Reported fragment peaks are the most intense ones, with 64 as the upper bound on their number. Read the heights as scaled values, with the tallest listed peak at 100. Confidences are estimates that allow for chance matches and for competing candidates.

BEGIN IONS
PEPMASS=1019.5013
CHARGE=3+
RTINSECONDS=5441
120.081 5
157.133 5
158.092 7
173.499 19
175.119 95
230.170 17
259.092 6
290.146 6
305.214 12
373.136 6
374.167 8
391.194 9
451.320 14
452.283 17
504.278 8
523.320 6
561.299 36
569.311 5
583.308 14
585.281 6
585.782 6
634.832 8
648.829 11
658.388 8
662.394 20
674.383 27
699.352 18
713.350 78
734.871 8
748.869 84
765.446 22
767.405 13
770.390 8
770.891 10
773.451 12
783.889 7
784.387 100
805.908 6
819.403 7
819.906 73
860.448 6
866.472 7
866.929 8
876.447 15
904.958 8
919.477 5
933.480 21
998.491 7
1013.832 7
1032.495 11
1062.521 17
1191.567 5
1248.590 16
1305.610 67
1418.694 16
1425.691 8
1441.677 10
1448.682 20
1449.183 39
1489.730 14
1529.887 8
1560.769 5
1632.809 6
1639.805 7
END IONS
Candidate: (tmtpro)-FARPC(cam)TQMEAAAIGGEEC(cam)VLGLTDR
P(correct): 99%
Lower-ranked matches: n/a
Modified residues: a TMTpro tag on the N-terminus, carbamidomethylation on C5 and carbamidomethylation on C18
Molecular formula: C122[13C]7H211N35[15N]2O42S3
Calculated monoisotopic mass: 3055.4850 Da
Intensity explained: 73%
Cleavages seen: 20 of 24
Neutral mass: 3055.482 Da
Residues whose order the peaks leave open: R3-Q7
Fragment annotation:
b11++ 784.387
y1 175.119
b10++ 748.869
b9++ 713.350
b12++ 819.906
y12 1305.610
y5 561.299
y6 674.383
y8 933.480
b3-NH3 662.394
y9 1062.521
b1 452.283
y13 1418.694
y11 1248.590
b13++ 876.447
y14 1489.730
b7++ 583.308
y7 773.451
intact tag 305.214
b8++ 648.829
y3 391.194
y3-NH3 374.167
y4 504.278
b9 1425.691
b14++ 904.958
y1-NH3 158.092
precursor-NH3+++ 1013.832
y2 290.146
b2 523.320
int(GGEE) 373.136
int(EE) 259.092
b5-NH3 919.477
y10 1191.567
y15 1560.769
F immonium 120.081

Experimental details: organism=Rattus norvegicus. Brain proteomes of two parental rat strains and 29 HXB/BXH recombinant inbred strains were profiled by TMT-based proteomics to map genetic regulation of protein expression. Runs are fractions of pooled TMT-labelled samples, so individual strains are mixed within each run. Conditions of this sample: material: whole brain. Protein cleavage by trypsin. Instrument: Orbitrap Fusion, HCD.